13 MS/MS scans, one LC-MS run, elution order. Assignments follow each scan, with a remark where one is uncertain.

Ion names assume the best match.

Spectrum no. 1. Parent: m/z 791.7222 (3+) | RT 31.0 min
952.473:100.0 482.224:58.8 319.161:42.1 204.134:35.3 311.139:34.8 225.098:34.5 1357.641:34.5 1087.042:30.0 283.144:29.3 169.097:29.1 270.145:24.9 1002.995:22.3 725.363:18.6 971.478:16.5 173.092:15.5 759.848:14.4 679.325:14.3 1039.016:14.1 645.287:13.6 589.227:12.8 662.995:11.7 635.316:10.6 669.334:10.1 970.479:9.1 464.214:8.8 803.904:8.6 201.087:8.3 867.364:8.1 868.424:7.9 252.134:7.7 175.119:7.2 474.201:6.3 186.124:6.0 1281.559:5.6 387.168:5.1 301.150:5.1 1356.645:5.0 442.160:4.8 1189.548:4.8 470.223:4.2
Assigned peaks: 175.119: y1 | 803.904: y14^2 | 868.424: y15^2 | 952.473: y17^2 | 1002.995: y18^2 | 1087.042: y20^2 | 201.087: b2 | 470.223: b5 | 173.092: a2 | 270.145: a3
Rank 1: AEPATPAEAAQSDRHSLLEHSR (confidence 0.90)
Cleavages seen: 6 of 21
Measured neutral mass: 2372.145 Da
Residues whose order the peaks leave open: A1-E2, P3-A4, P6-A7, A9-S21

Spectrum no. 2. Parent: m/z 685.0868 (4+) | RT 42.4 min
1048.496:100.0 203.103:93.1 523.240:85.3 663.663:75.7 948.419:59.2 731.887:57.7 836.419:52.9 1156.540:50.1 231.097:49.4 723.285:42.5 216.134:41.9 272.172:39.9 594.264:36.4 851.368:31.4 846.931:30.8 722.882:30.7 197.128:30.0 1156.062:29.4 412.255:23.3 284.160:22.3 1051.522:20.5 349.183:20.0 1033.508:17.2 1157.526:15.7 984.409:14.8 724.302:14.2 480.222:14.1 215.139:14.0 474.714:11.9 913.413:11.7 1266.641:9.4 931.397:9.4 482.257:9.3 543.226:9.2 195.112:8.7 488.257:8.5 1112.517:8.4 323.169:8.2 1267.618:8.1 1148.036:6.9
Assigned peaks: 349.183: y3 | 480.222: y4 | 594.264: y5 | 851.368: y7 | 948.419: y8 | 474.714: y8^2 | 523.240: y9^2 | 1048.496: y18^2 | 1156.062: y20^2 | 836.419: y22^3 | 231.097: b2 | 846.931: b15^2 | 931.397: y8-NH3 | 203.103: a2 | 195.112: internal-PP | 197.128: internal-PV | 216.134: internal-SK | 284.160: internal-PVS | 323.169: internal-PPQ | 412.255: internal-PVSK
Rank 1: TEPVSKPSSYRYPLSPPQENMSSR (confidence 0.90)
Cleavages seen: 9 of 23
Measured neutral mass: 2736.318 Da
Residues whose order the peaks leave open: T1-E2, P3-V4, S5-K6, P7-S15, Q18-E19, S22-R24

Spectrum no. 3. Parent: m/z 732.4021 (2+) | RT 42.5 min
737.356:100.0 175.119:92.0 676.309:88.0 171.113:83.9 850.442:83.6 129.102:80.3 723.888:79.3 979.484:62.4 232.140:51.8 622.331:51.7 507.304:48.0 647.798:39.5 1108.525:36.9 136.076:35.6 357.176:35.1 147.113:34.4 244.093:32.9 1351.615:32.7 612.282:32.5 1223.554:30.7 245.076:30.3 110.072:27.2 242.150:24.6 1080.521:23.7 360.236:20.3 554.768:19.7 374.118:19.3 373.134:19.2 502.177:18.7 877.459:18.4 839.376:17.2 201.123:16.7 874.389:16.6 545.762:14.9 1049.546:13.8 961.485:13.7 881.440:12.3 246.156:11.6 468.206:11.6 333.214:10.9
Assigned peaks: 175.119: y1 | 881.440: y7 | 723.888: p-NH3^2 | 136.076: imm. Y
Rank 1: RALIESYQNLTR (confidence 0.60)
Measured neutral mass: 1462.790 Da
Likely interfering peptide: IGADEEIDDFKGR [z=2] - 171.113: b2 | 232.140: y2 | 242.150: b3 | 357.176: b4 | 360.236: y3 | 507.304: y4 | 622.331: y5 | 737.356: y6 | 850.442: y7 | 979.484: y8 | 1108.525: y9 | 1223.554: y10 | 1351.615: y12

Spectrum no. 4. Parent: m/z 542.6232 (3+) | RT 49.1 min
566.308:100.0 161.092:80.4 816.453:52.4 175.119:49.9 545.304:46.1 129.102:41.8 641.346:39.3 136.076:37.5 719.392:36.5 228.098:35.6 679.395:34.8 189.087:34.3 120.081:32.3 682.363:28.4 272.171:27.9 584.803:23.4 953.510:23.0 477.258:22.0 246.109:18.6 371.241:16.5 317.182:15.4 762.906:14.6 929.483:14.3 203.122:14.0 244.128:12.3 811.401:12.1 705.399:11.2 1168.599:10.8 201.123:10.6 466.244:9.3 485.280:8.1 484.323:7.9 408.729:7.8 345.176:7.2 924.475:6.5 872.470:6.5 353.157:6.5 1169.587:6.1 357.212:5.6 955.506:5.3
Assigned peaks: 175.119: y1 | 566.308: y4 | 679.395: y5 | 816.453: y6 | 408.729: y6^2 | 953.510: y7 | 477.258: y7^2 | 1168.599: y9 | 584.803: y9^2 | 641.346: y10^2 | 719.392: y12^2 | 762.906: y13^2 | 189.087: b2 | 246.109: b3 | 345.176: b4 | 682.363: y11-NH3^2 | 228.098: b3-H2O | 161.092: a2 | 317.182: a4 | 201.123: internal-LS | 244.128: internal-SGV | 353.157: internal-SQH | 357.212: internal-SGVL | 466.244: internal-LSQH | 120.081: imm. F
Rank 1: TSGVLSQHHLPFFR (confidence 0.99)
Cleavages seen: 10 of 13
Measured neutral mass: 1624.848 Da
Residues whose order the peaks leave open: S6-Q7, P11-F13

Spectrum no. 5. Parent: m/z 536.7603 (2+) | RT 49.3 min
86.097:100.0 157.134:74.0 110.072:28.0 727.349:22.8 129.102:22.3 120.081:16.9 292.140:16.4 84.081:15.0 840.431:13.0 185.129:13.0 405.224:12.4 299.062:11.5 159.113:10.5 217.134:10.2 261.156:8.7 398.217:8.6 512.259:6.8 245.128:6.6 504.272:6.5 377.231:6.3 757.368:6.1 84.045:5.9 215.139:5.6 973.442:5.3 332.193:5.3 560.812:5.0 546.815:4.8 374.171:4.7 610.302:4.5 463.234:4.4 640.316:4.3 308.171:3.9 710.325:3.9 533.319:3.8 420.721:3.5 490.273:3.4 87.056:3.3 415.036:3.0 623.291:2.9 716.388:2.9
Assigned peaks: 332.193: y3 | 463.234: y4 | 610.302: y5 | 757.368: y6 | 973.442: y8 | 129.102: y1-H2O | 159.113: a2 | 84.045: imm. E-H2O | 84.081: imm. K-NH3 | 87.056: imm. N | 120.081: imm. F
Rank 1: VSEFFMNAK (confidence 0.90)
Cleavages seen: 5 of 8
Measured neutral mass: 1071.506 Da
Residues whose order the peaks leave open: S2-E3, N7-K9

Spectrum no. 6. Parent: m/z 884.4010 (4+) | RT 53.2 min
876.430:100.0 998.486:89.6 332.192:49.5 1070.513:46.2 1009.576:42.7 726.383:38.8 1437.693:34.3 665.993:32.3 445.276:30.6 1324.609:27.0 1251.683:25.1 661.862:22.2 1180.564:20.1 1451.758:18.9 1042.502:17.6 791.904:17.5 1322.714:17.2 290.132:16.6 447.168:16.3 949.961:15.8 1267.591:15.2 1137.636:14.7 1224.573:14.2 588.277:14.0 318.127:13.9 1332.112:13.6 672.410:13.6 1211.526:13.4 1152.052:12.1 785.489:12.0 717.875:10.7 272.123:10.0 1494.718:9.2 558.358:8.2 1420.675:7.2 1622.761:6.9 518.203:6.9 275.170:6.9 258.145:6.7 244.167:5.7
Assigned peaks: 588.277: y4 | 949.961: y16^2 | 998.486: y17^2 | 665.993: y17^3 | 1070.513: y19^2 | 1152.052: y20^2 | 1180.564: y21^2 | 1267.591: y23^2 | 1332.112: y24^2 | 272.123: b3
Rank 1: AEAENNSGVESSGYGSPGPTWDRGANLKDYYSR (confidence 0.90)
Cleavages seen: 9 of 32
Measured neutral mass: 3533.575 Da
Residues whose order the peaks leave open: A1-A3, E4-V9, G15-S16, G18-D29, Y30-R33
Likely interfering peptide: WMEANQHSLNILGQK [z=2] - 275.170: y2 | 318.127: b2 | 332.192: y3 | 445.276: y4 | 447.168: b3 | 518.203: b4 | 558.358: y5 | 785.489: y7 | 1009.576: y9 | 1137.636: y10 | 1211.526: b10 | 1251.683: y11 | 1322.714: y12 | 1324.609: b11 | 1437.693: b12 | 1451.758: y13 | 1494.718: b13

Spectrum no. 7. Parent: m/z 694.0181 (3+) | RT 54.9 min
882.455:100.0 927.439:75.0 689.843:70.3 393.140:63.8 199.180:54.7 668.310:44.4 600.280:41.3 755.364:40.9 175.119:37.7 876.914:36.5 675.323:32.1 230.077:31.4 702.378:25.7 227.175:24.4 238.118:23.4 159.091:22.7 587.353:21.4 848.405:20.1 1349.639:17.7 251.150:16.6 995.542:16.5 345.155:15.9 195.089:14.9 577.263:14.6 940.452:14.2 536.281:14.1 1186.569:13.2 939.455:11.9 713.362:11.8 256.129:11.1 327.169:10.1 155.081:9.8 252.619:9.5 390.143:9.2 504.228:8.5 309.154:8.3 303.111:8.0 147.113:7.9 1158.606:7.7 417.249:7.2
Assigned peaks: 175.119: y1 | 668.310: y6 | 689.843: y13^2 | 755.364: y14^2 | 848.405: y15^2 | 876.914: y16^2 | 927.439: y17^2 | 227.175: b2 | 882.455: b8-H2O | 199.180: a2 | 155.081: internal-GP | 195.089: internal-HG | 345.155: internal-TGW | 159.091: imm. W
Rank 1: LLTGWMPTAIRGDHGPSDR (confidence 0.90)
Cleavages seen: 7 of 18
Measured neutral mass: 2079.032 Da
Residues whose order the peaks leave open: P7-D13, H14-D18
Likely interfering peptide: LHMAQHYQSGPVPGTAINGTLPLSHM[Oxidation] [z=4] - 251.150: b2 | 303.111: y2 | 390.143: y3 | 600.280: y5 | 713.362: y6 | 1349.639: b12

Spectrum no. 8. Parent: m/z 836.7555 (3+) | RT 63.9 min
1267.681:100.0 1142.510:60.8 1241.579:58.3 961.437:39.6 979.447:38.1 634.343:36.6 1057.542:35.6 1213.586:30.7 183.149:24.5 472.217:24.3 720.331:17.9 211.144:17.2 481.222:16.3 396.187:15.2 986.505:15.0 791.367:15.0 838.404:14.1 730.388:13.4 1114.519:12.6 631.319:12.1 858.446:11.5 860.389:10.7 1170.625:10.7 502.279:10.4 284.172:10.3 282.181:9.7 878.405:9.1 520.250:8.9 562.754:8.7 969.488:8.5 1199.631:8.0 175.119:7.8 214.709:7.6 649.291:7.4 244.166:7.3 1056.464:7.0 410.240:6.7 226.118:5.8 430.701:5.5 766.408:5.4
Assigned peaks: 284.172: y2 | 502.279: y4 | 631.319: y5 | 730.388: y6 | 858.446: y7 | 986.505: y8 | 1057.542: y9 | 1170.625: y10 | 1267.681: y11 | 634.343: y11^2 | 520.250: b4 | 649.291: b5 | 720.331: b6 | 791.367: b7 | 396.187: b7^2 | 878.405: b8 | 979.447: b9 | 1142.510: b10 | 1241.579: b11 | 860.389: b8-H2O | 430.701: b8-H2O^2 | 961.437: b9-H2O | 481.222: b9-H2O^2 | 562.754: b10-H2O^2 | 1114.519: a10 | 1213.586: a11 | 183.149: internal-PI-CO | 211.144: internal-PI | 282.181: internal-PIA | 410.240: internal-PIAQ
Rank 1: RTFDEAASTYVPIAQQVEAFHK (confidence 0.99)
Cleavages seen: 16 of 21
Measured neutral mass: 2507.245 Da
Residues whose order the peaks leave open: R1-D4, A19-F20, H21-K22

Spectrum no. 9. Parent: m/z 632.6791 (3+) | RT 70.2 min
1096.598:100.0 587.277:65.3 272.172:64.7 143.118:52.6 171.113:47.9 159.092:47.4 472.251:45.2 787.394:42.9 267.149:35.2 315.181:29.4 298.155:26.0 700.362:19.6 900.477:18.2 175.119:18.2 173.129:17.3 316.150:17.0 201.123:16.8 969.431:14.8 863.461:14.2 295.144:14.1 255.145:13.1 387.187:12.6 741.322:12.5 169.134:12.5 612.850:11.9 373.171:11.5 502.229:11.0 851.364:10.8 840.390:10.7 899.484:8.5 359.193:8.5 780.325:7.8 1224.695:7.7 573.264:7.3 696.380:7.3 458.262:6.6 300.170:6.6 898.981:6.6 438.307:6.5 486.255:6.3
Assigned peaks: 175.119: y1 | 272.172: y2 | 472.251: y4 | 587.277: y5 | 700.362: y6 | 787.394: y7 | 900.477: y8 | 1096.598: y10 | 1224.695: y11 | 612.850: y11^2 | 863.461: y15^2 | 898.981: y16^2 | 171.113: b2 | 373.171: b4 | 486.255: b5 | 255.145: y2-NH3 | 143.118: a2 | 458.262: a5 | 173.129: internal-LS-CO | 201.123: internal-LS | 300.170: internal-IW | 315.181: internal-WK | 316.150: internal-SDI | 387.187: internal-ASDI | 438.307: internal-KPVL | 502.229: internal-SDIW | 159.092: imm. W | 899.484: y16^2 iso1
Rank 1: VASDIWKPVLSIDAEPR (confidence 0.99)
Cleavages seen: 13 of 16
Measured neutral mass: 1895.015 Da
Residues whose order the peaks leave open: S3-D4, P8-V9, A14-E15

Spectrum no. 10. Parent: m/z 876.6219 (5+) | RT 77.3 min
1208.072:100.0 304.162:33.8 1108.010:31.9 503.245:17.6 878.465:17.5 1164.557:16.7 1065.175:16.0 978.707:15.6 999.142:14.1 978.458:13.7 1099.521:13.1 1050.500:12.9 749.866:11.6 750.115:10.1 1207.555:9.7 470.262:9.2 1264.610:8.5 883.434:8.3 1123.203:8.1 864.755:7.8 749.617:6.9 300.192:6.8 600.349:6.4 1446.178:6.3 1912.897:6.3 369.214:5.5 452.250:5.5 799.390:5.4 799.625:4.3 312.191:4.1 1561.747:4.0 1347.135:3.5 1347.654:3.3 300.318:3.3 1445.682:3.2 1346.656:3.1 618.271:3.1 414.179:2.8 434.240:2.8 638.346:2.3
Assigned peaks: 304.162: y2 | 999.142: y24^3 | 1065.175: y26^3 | 312.191: b3 | 369.214: b4 | 470.262: b5 | 638.346: b7 | 883.434: b9 | 452.250: b5-H2O | 414.179: internal-PAMN
Rank 1: TPIGTPAMNMATPTPGHIMSMTPEQLQAWRWEREIDER (confidence 0.60)
Measured neutral mass: 4378.073 Da

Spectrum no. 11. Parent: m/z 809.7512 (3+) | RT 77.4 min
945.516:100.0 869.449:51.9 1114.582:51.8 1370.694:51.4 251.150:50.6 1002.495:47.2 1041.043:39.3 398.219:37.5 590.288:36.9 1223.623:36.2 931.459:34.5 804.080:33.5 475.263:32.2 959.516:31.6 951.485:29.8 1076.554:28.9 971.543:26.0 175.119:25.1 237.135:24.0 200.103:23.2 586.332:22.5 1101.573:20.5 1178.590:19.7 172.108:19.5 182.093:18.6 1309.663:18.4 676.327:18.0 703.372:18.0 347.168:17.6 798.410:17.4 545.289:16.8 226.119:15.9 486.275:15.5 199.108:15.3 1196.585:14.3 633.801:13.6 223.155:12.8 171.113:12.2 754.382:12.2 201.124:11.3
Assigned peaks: 175.119: y1 | 475.263: y4 | 590.288: y5 | 703.372: y6 | 931.459: y8 | 1002.495: y9 | 1101.573: y10 | 959.516: y17^2 | 1114.582: y19^2 | 200.103: b2 | 347.168: b3 | 1041.043: b18^2 | 1076.554: b19^2 | 182.093: b2-H2O | 1196.585: b10-NH3 | 1309.663: b11-NH3 | 172.108: a2 | 804.080: p-NH3^3 | 171.113: internal-VA
Rank 1: QAFYFALRDTLVANNLDQATR (confidence 0.99)
Cleavages seen: 12 of 20
Measured neutral mass: 2426.232 Da
Residues whose order the peaks leave open: Q1-A2, F5-L11

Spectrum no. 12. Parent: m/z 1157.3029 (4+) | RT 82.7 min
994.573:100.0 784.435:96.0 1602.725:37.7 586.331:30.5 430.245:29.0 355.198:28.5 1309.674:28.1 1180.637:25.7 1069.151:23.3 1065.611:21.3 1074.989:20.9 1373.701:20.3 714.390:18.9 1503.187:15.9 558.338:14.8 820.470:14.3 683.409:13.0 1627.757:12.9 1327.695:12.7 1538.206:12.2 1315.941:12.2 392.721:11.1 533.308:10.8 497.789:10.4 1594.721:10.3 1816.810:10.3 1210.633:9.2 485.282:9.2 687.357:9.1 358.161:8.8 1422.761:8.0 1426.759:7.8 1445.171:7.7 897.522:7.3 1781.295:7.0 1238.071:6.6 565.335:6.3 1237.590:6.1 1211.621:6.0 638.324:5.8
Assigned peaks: 430.245: y3 | 558.338: y4 | 784.435: y6 | 392.721: y6^2 | 897.522: y7 | 994.573: y8 | 497.789: y8^2 | 1065.611: y9 | 533.308: y9^2 | 1180.637: y10 | 1309.674: y11 | 1422.761: y12 | 683.409: b6 | 820.470: b7 | 355.198: b9^3 | 1210.633: b10 | 1373.701: b11 | 687.357: b11^2 | 1237.590: b20^2 | 1445.171: b24^2 | 1538.206: b26^2 | 1602.725: b27^2 | 1781.295: b30^2 | 1816.810: b31^2 | 358.161: internal-IED | 565.335: internal-PIPEK
Rank 1: DKQVLVHWGFYPDSYDTWVHSNDVDAEIEDAPIPEKPWK (confidence 0.90)
Cleavages seen: 17 of 38
Measured neutral mass: 4625.182 Da
Residues whose order the peaks leave open: D1-V6, W8-G9, P12-H20, S21-V24, D25-A26, P34-E35, P37-K39

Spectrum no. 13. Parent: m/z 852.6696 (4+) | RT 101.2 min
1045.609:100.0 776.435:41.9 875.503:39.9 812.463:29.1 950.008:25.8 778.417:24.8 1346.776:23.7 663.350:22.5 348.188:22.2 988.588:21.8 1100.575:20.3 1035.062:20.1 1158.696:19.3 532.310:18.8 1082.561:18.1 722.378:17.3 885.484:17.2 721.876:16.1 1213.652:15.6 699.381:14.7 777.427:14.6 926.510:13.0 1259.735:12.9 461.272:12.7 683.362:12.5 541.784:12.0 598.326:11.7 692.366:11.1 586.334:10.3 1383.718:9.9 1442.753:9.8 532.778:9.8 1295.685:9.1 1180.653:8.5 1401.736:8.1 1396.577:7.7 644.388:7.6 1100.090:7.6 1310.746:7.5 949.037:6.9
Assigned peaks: 1180.653: y10 | 1295.685: y11 | 1442.753: y12 | 721.876: y12^2 | 778.417: y13^2 | 885.484: y15^2 | 950.008: y16^2 | 1035.062: y18^2 | 1396.577: b13 | 722.378: y12^2 iso1
Rank 1: LVDETASESDYEGIETLLFDCGLFKDTLRK (confidence 0.90)
Cleavages seen: 8 of 29
Measured neutral mass: 3406.649 Da
Residues whose order the peaks leave open: L1-E12, T16-L17, C21-K30

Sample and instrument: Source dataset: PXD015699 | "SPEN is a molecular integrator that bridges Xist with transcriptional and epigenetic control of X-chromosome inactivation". organism=Mus musculus. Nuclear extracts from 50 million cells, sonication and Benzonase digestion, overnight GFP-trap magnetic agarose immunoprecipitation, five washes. Proteolysis: trypsin. Tandem mass spectra were obtained on Q Exactive HF-X by means of HCD fragmentation.